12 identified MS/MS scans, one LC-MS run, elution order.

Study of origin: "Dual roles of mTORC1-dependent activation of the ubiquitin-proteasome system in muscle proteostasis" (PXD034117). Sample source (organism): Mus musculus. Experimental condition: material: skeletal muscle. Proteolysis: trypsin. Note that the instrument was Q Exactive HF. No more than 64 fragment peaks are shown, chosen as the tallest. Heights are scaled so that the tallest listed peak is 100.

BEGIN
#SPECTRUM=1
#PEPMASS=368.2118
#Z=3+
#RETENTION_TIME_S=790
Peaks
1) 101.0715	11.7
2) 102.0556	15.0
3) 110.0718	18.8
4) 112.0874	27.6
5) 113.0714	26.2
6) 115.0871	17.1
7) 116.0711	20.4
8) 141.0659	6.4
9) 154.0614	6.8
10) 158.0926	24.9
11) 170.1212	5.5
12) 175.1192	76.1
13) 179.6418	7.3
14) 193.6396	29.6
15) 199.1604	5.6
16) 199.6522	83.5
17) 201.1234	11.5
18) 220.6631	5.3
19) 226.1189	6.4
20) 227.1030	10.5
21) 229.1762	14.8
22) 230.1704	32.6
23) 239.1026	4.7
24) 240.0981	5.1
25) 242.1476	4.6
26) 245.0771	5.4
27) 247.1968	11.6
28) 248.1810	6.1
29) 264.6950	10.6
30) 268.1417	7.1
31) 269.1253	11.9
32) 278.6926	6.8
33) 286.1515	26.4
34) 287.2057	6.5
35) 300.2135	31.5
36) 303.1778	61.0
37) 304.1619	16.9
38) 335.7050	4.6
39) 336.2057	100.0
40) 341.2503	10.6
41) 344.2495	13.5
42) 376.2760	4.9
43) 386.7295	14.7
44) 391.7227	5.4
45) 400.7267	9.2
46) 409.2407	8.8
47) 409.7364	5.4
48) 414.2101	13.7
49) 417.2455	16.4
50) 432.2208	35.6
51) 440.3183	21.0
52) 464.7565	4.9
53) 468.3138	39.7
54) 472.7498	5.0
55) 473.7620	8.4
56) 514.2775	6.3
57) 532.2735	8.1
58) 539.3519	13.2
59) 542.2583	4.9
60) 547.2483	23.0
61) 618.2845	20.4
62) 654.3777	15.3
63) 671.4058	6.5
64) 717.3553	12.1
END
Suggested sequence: (tmt)-RVADEQR
Match confidence: 0.99
Identified fragments:
immonium Q 101.07
immonium E 102.06
immonium R-NH3 112.09
y1-NH3 158.09
y1 175.12
b1++ 193.64
cleaved tag 230.17
internal-DE 245.08
b3++ 278.69
y2-NH3 286.15
y2 303.18
b4++ 336.21
b5-H2O++ 391.72
b5++ 400.73
y3-H2O 414.21
y3 432.22
b6++ 464.76
b2-NH3 468.31
b3-NH3 539.35
y4 547.25
y5 618.28
b4-NH3 654.38
b4 671.41
y6 717.36

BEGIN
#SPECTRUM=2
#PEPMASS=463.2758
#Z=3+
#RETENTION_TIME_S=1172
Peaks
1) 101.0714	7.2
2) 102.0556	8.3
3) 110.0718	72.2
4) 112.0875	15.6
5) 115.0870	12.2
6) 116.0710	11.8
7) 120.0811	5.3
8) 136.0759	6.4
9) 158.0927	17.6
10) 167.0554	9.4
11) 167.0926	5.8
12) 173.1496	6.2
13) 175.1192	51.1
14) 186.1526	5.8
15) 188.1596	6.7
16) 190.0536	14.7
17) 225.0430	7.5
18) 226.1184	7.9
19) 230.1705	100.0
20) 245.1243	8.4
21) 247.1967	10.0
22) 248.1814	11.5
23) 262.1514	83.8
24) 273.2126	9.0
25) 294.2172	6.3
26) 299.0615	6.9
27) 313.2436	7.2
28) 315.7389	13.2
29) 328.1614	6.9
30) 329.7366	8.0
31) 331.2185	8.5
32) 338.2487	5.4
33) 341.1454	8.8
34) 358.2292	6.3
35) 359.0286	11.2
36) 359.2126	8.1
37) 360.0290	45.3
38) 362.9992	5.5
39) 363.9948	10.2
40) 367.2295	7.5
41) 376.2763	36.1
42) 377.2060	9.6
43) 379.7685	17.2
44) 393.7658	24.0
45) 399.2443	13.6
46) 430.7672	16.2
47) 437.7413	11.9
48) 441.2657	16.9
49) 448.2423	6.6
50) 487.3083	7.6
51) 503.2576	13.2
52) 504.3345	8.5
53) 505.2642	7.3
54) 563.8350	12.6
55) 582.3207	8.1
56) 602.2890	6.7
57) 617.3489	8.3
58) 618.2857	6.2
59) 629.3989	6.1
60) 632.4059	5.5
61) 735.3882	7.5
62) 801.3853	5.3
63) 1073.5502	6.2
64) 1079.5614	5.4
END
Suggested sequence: (tmt)-K(tmt)AQPQDSR
Match confidence: 0.99
Identified fragments:
immonium Q 101.07
immonium R-NH3 112.09
y1-NH3 158.09
y1 175.12
cleaved tag 230.17
y2-NH3 245.12
y2 262.15
b1++ 294.22
b2++ 329.74
internal-PQD 341.15
b3++ 393.77
b6++ 563.84
y5 602.29
y7 801.39

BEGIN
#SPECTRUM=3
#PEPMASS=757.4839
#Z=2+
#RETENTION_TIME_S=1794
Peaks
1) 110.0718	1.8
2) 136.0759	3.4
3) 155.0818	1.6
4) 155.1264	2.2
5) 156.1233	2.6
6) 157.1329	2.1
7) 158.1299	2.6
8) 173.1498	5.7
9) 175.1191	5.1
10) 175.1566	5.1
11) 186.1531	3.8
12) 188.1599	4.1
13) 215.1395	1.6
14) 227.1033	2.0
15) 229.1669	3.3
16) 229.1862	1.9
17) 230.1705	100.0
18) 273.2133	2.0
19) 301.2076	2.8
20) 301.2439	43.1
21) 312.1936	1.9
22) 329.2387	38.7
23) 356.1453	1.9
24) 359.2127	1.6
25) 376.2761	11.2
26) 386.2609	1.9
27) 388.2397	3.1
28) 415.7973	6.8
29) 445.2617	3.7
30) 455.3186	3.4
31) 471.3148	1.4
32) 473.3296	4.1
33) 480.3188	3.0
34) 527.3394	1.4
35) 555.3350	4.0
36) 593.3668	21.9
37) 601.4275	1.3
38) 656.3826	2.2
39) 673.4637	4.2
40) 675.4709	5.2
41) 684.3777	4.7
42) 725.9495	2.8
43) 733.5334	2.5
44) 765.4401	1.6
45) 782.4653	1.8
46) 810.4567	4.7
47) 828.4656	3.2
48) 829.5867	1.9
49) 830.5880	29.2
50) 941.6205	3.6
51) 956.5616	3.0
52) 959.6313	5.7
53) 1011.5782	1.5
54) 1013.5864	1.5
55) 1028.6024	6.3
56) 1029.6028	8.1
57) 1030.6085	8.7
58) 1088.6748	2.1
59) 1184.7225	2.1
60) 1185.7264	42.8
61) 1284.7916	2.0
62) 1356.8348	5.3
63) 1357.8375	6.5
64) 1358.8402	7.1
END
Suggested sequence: (tmt)-VPEEPK(tmt)K(tmt)
Match confidence: 0.99
Identified fragments:
internal-PE 227.10
cleaved tag 230.17
a1 301.24
b1 329.24
internal-PEE 356.15
y1 376.28
internal-PK(tmt) 455.32
y4-H2O++ 471.31
y4++ 480.32
a3 527.34
b3 555.34
y6++ 593.37
a4 656.38
b4 684.38
y2 733.53
internal-PEEPK(tmt) 810.46
y3 830.59
y4-H2O 941.62
y4 959.63
y5 1088.67
y6 1185.73

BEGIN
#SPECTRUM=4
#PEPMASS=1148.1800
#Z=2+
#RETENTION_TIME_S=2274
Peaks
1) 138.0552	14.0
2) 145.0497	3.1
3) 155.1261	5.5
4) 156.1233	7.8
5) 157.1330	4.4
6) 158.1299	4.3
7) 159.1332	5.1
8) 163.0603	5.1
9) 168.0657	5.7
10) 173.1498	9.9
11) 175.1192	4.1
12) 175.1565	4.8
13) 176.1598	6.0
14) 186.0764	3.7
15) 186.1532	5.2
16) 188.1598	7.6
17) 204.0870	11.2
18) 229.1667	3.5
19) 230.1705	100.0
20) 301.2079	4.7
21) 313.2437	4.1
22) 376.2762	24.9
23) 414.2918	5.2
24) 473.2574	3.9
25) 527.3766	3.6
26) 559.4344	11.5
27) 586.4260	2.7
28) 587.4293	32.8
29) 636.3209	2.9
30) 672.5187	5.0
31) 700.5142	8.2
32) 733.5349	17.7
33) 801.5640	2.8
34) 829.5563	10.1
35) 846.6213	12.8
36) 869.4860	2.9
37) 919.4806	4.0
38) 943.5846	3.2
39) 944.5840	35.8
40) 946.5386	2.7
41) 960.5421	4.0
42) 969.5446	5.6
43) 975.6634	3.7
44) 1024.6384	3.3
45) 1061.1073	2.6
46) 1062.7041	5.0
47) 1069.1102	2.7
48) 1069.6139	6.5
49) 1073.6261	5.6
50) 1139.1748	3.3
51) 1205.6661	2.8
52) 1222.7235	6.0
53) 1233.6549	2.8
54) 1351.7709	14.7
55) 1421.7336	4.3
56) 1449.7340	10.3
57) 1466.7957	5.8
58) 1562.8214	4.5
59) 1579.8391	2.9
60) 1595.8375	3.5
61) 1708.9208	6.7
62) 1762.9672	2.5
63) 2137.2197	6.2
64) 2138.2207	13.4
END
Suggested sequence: (tmt)-K(tmt)LEDEC(cam)SELK(tmt)K(tmt)
Match confidence: 0.99
Identified fragments:
cleaved tag 230.17
y1 376.28
a1 559.43
b1 587.43
a2 672.52
b2 700.51
y2 733.53
a3 801.56
b3 829.56
y3 846.62
b4 944.58
b10++ 960.54
y4 975.66
y5 1062.70
b5 1073.63
prec-H2O++ 1139.17
a6 1205.67
y6 1222.72
b6 1233.65
y7 1351.77
a8 1421.73
b8 1449.73
y8 1466.80
b9 1562.82
y9 1595.84
y10 1708.92

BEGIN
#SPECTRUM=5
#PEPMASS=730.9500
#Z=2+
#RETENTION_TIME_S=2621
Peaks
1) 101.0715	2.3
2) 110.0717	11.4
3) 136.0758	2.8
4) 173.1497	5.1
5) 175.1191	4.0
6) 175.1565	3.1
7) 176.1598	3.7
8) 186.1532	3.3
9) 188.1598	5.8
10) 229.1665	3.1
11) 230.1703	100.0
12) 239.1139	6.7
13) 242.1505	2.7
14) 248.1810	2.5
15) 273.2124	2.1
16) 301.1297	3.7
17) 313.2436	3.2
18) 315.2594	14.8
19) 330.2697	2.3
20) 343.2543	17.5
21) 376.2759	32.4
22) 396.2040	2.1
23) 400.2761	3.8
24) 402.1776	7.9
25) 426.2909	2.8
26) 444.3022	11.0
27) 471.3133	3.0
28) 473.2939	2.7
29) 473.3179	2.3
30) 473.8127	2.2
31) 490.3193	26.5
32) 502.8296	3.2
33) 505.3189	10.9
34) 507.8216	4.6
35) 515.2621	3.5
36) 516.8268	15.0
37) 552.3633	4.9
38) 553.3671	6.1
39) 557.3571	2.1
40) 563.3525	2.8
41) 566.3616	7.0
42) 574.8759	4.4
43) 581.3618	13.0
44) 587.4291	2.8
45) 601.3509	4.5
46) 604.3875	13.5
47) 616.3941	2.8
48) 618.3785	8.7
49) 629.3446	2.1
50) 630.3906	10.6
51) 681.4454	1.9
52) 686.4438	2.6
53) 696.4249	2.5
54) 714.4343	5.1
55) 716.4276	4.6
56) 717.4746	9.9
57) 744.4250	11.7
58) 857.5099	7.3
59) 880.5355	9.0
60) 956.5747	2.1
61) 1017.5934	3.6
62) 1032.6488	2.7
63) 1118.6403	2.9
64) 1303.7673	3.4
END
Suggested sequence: (tmt)-ITHYIVEK(tmt)
Match confidence: 0.99
Identified fragments:
immonium H 110.07
immonium Y 136.08
cleaved tag 230.17
a1 315.26
b1 343.25
y1 376.28
internal-THY 402.18
b2-H2O 426.29
b2 444.30
y2 505.32
internal-THYI 515.26
a3 553.37
b3-H2O 563.35
b3 581.36
y3 604.39
a4 716.43
y4 717.47
b4 744.43
b5 857.51
y5 880.54
b6 956.57
y6 1017.59
y7 1118.64

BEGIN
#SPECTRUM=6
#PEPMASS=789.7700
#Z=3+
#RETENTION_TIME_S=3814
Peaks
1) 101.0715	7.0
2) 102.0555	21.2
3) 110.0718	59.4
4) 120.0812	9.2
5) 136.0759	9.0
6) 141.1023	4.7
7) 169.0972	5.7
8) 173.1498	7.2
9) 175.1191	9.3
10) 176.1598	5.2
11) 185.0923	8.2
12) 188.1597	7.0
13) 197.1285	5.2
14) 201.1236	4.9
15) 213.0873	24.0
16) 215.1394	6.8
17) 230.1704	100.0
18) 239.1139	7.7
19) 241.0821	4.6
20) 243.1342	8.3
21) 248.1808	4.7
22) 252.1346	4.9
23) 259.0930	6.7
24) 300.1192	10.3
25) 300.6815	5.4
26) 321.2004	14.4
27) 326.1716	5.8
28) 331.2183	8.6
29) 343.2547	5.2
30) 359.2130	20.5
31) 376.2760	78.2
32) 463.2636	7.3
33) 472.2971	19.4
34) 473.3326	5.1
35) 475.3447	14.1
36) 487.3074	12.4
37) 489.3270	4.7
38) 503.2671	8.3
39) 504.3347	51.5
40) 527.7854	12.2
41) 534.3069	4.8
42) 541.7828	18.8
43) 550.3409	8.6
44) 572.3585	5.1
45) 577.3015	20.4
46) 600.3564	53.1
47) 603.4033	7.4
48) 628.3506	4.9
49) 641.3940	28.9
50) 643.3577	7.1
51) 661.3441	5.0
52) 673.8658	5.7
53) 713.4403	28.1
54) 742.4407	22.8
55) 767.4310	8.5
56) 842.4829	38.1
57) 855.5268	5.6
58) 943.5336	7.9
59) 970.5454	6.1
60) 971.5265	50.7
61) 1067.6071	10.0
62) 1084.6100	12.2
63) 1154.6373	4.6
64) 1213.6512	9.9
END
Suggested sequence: (tmt)-ELQLEELESPDITHQK(tmt)
Match confidence: 0.99
Identified fragments:
immonium Q 101.07
immonium E 102.06
immonium H 110.07
internal-SP 185.09
internal-IT-H2O 197.13
internal-PD 213.09
internal-IT 215.14
cleaved tag 230.17
internal-TH 239.11
internal-EE-H2O 241.08
internal-LE 243.13
internal-EE 259.09
internal-SPD 300.12
y3++ 321.20
internal-PDI 326.17
a1 331.22
b1 359.21
y1 376.28
b2 472.30
y2-NH3 487.31
y2 504.33
y7++ 534.31
a3 572.36
b3 600.36
y3 641.39
b4 713.44
y4 742.44
b5 842.48
y5 855.53
a6 943.53
y6 970.55
b6 971.53
y7 1067.61
b7 1084.61
y8 1154.64
b8 1213.65

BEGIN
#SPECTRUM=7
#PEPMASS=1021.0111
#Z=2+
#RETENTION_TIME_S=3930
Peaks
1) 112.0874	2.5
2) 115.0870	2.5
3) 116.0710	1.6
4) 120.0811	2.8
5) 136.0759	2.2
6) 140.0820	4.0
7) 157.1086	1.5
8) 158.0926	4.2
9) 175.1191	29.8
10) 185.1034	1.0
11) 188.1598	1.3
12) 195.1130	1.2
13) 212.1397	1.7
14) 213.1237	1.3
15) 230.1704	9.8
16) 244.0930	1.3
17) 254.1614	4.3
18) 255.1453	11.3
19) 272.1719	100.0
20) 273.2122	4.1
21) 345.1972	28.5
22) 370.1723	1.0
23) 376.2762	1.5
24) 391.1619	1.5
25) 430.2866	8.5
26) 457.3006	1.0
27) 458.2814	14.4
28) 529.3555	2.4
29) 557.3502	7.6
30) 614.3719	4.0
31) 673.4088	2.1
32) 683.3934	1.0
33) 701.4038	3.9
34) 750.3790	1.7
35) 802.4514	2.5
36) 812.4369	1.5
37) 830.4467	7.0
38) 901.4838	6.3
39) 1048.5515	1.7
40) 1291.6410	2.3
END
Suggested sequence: (tmt)-DIVGSEAFQDYVTDPR
Match confidence: 0.99
Identified fragments:
immonium R-NH3 112.09
immonium F 120.08
immonium Y 136.08
y1-H2O 157.11
y1-NH3 158.09
y1 175.12
cleaved tag 230.17
internal-QD 244.09
y2-H2O 254.16
y2-NH3 255.15
y2 272.17
b1 345.20
y3-NH3 370.17
internal-FQD 391.16
a2 430.29
b2 458.28
a3 529.36
b3 557.35
b4 614.37
a5 673.41
b5-H2O 683.39
b5 701.40
y6 750.38
a6 802.45
b6-H2O 812.44
b6 830.45
b7 901.48
b8 1048.55
b10 1291.64

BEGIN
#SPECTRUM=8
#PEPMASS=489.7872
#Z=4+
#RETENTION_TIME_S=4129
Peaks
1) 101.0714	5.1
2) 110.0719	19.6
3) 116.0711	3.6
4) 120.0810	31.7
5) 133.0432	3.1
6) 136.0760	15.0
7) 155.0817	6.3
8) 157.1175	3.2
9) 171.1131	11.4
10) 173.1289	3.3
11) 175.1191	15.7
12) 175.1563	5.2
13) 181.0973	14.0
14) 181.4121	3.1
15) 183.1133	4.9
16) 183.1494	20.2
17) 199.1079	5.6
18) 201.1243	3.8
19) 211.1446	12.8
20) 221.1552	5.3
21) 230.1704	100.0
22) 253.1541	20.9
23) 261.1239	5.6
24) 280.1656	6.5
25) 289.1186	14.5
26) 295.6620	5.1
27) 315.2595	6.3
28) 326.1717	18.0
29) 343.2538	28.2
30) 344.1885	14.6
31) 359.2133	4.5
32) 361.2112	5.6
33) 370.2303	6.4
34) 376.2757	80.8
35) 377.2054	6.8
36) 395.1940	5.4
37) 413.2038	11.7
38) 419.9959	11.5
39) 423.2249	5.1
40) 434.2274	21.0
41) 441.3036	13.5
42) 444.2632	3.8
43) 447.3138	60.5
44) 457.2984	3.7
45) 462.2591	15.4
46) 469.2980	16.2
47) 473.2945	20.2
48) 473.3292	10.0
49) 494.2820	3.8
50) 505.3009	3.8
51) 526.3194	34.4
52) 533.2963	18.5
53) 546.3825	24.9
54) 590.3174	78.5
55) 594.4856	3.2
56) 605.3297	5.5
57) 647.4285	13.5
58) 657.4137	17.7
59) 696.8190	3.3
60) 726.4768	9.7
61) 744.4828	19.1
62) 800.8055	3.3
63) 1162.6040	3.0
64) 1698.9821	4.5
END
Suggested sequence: (tmt)-M(ox)GVGPPLDSIPTVAK(tmt)
Match confidence: 0.99
Identified fragments:
cleaved tag 230.17
internal-PLD 326.17
b2-CH4SO 370.23
y1 376.28
b1 377.21
internal-PLDS 413.20
internal-PPLD 423.22
b2 434.23
y2 447.31
b3-CH4SO 469.30
a3 505.30
b4-CH4SO 526.32
b3 533.30
y3 546.38
b4 590.32
y4 647.43
y5-H2O 726.48
y5 744.48

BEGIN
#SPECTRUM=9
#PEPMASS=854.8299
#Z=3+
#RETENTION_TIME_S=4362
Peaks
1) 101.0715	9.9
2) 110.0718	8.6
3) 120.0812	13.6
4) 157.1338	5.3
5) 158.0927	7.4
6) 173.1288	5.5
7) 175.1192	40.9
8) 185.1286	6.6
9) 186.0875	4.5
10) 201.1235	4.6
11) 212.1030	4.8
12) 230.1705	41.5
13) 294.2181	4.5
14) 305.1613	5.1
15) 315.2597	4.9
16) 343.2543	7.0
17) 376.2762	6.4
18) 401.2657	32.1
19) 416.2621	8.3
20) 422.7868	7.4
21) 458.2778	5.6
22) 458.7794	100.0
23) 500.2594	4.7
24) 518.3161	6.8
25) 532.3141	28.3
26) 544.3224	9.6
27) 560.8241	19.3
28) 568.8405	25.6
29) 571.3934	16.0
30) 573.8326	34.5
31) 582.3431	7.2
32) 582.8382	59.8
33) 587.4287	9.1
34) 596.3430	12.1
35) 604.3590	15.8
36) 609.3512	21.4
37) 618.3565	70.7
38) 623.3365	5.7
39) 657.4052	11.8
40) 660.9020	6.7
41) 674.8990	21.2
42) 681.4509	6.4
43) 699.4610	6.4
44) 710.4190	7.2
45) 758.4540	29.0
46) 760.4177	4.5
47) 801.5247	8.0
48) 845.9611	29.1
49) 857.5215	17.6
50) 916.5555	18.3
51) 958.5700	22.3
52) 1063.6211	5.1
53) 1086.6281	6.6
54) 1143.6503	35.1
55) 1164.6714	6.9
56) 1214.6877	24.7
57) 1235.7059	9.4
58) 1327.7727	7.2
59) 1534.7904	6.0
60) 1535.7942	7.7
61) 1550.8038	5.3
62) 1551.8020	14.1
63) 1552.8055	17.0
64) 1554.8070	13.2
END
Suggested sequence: (tmt)-K(tmt)VDDFTALAGQTVTLQAAVR
Match confidence: 0.99
Identified fragments:
immonium Q 101.07
immonium F 120.08
internal-AL-CO 157.13
y1-NH3 158.09
internal-TV-CO 173.13
y1 175.12
internal-AL 185.13
internal-GQ 186.09
internal-TV 201.12
cleaved tag 230.17
b1++ 294.22
b3++ 401.27
y4 416.26
b4++ 458.78
b5++ 532.31
y5 544.32
b6-H2O++ 573.83
b6++ 582.84
b1 587.43
b7-H2O++ 609.35
b7++ 618.36
y6 657.41
b8++ 674.90
b9++ 710.42
y7 758.45
b3 801.52
y8 857.52
b4 916.56
y9 958.57
b5 1063.62
y10 1086.63
y11 1143.65
b6 1164.67
y12 1214.69
b7 1235.71
y13 1327.77

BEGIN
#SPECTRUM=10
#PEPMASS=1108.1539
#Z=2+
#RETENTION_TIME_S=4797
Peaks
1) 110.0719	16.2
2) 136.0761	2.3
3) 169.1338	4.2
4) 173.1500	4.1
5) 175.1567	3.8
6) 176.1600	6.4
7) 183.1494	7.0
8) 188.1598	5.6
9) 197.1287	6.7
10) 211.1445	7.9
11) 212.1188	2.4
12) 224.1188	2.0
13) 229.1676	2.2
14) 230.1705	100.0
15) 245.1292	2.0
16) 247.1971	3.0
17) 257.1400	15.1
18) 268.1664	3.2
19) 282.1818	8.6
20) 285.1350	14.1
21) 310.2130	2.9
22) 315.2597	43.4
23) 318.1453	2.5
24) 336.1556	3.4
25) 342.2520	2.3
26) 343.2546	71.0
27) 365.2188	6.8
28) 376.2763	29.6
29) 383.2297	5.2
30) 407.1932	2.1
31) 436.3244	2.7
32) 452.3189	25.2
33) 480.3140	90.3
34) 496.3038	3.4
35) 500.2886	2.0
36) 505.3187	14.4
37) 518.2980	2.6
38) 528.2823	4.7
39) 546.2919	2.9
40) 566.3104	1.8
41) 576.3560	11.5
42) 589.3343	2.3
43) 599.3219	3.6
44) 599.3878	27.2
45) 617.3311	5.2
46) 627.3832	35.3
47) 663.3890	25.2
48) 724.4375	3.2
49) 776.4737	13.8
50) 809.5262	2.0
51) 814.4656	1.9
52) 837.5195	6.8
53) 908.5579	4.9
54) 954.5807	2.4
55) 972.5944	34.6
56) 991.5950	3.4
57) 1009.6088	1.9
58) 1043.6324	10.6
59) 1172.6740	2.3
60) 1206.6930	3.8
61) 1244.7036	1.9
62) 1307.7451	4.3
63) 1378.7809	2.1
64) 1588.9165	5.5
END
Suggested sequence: (tmt)-IHFPLATYAPVISAEK(tmt)
Match confidence: 0.99
Identified fragments:
immonium H 110.07
immonium Y 136.08
internal-PV-CO 169.13
internal-PL-CO 183.15
internal-PV 197.13
internal-PL 211.14
cleaved tag 230.17
internal-FP 245.13
internal-HF-CO 257.14
internal-APV 268.17
internal-PLA 282.18
internal-HF 285.14
internal-PVI 310.21
a1 315.26
internal-ATY-H2O 318.15
internal-ATY 336.16
b1 343.25
y1 376.28
internal-PLAT 383.23
internal-ATYA 407.19
a2 452.32
b2 480.31
y2 505.32
internal-PLATY 546.29
y3 576.36
a3 599.39
internal-PLATYA 617.33
b3 627.38
y4 663.39
b4 724.44
y5 776.47
a5 809.53
b5 837.52
b6 908.56
y7-H2O 954.58
y7 972.59
b7-H2O 991.60
b7 1009.61
y8 1043.63
b8 1172.67
y9 1206.69
y10 1307.75
y11 1378.78
y13 1588.92

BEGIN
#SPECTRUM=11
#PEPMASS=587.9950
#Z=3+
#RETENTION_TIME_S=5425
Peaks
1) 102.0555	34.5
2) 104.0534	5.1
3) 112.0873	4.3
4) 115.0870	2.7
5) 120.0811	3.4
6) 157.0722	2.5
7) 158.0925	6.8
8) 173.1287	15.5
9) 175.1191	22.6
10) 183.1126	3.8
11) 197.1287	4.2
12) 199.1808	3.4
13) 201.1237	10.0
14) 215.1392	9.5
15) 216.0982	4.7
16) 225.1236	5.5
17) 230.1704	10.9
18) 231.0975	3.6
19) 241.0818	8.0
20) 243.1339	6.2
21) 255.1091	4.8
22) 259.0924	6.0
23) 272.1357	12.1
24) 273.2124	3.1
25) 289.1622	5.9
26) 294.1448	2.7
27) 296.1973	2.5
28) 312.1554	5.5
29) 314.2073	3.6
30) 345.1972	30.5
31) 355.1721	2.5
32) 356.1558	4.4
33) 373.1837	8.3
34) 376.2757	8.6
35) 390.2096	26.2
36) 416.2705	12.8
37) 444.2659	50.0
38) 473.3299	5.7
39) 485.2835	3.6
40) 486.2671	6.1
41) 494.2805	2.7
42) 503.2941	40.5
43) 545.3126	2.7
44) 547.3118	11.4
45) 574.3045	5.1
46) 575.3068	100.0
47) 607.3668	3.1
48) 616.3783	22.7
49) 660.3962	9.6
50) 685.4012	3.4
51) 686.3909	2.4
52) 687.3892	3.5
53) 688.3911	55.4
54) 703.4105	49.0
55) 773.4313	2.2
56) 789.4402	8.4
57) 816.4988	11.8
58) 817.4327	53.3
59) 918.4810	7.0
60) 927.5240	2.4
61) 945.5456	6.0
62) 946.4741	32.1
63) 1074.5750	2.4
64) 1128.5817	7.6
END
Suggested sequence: (tmt)-DVMLEELSLLTNR
Match confidence: 0.99
Identified fragments:
immonium E 102.06
immonium M 104.05
immonium R-NH3 112.09
y1-NH3 158.09
internal-LS-CO 173.13
y1 175.12
internal-LS-H2O 183.11
internal-LT-H2O 197.13
internal-LS 201.12
internal-LT 215.14
internal-TN 216.10
internal-LE-H2O 225.12
cleaved tag 230.17
internal-EE-CO 231.10
internal-EE-H2O 241.08
internal-LE 243.13
internal-EE 259.09
y2-NH3 272.14
y2 289.16
internal-LSL-H2O 296.20
internal-LSL 314.21
b1 345.20
y3-NH3 373.18
y3 390.21
a2 416.27
b2 444.27
y4-H2O 485.28
y4-NH3 486.27
y4 503.29
a3 547.31
b3 575.31
y5 616.38
a4 660.40
y6-H2O 685.40
b4 688.39
y6 703.41
a5 789.44
y7 816.50
b5 817.43
a6 918.48
y8-H2O 927.52
y8 945.55
b6 946.47
y9 1074.58
b8-H2O 1128.58

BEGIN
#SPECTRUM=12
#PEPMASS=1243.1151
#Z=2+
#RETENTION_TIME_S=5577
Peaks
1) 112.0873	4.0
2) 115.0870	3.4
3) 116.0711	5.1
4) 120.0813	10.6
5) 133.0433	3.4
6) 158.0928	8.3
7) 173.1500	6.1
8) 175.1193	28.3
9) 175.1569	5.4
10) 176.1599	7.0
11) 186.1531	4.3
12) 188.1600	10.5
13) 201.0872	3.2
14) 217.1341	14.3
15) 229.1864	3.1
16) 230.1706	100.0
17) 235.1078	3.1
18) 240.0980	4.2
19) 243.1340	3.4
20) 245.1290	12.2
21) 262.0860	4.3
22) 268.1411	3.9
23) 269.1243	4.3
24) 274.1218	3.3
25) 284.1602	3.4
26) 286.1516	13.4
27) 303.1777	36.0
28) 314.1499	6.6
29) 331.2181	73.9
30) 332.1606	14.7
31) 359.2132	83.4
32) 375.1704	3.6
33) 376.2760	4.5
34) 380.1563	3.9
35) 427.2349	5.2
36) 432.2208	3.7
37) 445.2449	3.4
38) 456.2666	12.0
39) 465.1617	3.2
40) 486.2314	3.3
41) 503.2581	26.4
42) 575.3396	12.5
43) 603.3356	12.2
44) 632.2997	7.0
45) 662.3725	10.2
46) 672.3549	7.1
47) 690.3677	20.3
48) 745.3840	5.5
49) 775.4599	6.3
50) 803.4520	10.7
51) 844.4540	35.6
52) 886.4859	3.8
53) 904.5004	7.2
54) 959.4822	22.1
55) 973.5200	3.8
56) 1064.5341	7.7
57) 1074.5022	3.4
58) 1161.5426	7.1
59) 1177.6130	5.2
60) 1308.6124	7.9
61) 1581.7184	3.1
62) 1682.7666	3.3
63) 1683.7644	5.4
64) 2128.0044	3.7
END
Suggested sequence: (tmt)-EPFSLTC(cam)LFSDDVLEAEQR
Match confidence: 0.99
Identified fragments:
immonium R-NH3 112.09
immonium F 120.08
immonium C(cam) 133.04
y1-NH3 158.09
y1 175.12
internal-EA 201.09
internal-PF-CO 217.13
cleaved tag 230.17
internal-FS 235.11
internal-LE 243.13
internal-PF 245.13
internal-TC(cam) 262.09
internal-C(cam)L 274.12
y2-NH3 286.15
y2 303.18
internal-PFS-H2O 314.15
a1 331.22
internal-PFS 332.16
b1 359.21
internal-LTC(cam) 375.17
y3 432.22
internal-PFSL 445.24
b2 456.27
internal-FSDD 465.16
y4-NH3 486.23
y4 503.26
a3 575.34
b3 603.34
y5 632.30
a4 662.37
b4-H2O 672.35
b4 690.37
y6 745.38
a5 775.46
b5 803.45
y7 844.45
b6-H2O 886.49
b6 904.50
y8 959.48
b7 1064.53
y9 1074.50
y10 1161.54
b8 1177.61
y11 1308.61
y13 1581.72
y14 1682.77
y14 isotope 1683.76